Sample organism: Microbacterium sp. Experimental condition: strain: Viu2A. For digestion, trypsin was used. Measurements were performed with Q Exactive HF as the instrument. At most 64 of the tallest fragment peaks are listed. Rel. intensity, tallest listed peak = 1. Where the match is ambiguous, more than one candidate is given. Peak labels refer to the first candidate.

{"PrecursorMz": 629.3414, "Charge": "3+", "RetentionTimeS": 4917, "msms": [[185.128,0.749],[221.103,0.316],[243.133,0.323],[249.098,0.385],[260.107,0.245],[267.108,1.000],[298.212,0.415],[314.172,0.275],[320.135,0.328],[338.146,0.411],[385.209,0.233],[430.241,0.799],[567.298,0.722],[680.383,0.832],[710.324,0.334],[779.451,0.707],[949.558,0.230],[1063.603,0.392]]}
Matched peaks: 185.128 = AI internal | 249.098 = b2-H2O | 260.107 = AMG internal | 267.108 = b2 | 298.212 = AII internal | 320.135 = b3-H2O | 338.146 = b3 | 430.241 = y4 | 567.298 = y5 | 680.383 = y6 | 710.324 = b7 | 779.451 = y7 | 949.558 = y9 | 1063.603 = y10
What it could be: {"EHAMGAIINGIVLHGPTR": "likely, 75%", "EHAMGAILNGIVLHGPTR": "long shot, 25%"}
The sequence fits with Ile and with Leu.